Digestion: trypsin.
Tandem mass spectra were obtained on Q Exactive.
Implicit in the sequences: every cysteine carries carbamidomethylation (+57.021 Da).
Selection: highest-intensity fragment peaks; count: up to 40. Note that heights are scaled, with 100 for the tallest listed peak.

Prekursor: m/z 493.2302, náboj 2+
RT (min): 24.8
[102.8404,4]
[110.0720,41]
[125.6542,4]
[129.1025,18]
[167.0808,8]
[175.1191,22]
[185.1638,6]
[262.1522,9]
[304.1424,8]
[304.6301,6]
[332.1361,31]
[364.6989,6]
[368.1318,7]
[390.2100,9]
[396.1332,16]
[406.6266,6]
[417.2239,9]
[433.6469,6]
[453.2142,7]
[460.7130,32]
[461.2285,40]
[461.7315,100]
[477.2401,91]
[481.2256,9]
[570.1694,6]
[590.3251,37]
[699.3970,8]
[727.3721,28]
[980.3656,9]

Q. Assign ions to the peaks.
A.
m/z 110.0720: Imm-H
m/z 175.1191: y1
m/z 332.1361: b3-CH4SO
m/z 390.2100: y3
m/z 396.1332: b3
m/z 461.2285: precursor-CH4SO++
m/z 477.2401: y4
m/z 590.3251: y5

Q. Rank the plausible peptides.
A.
1. [Gln->pyro-Glu]-QM[Oxidation]HISNTR - very high, 99%

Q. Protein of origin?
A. AT24804p (CG31025, Q6NN96), residues 369 to 376; it is shared, with other genes numbering 1.

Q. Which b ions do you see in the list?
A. b3.

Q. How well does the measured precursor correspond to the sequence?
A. Error +1.1 ppm vs. calculated m/z 493.2296.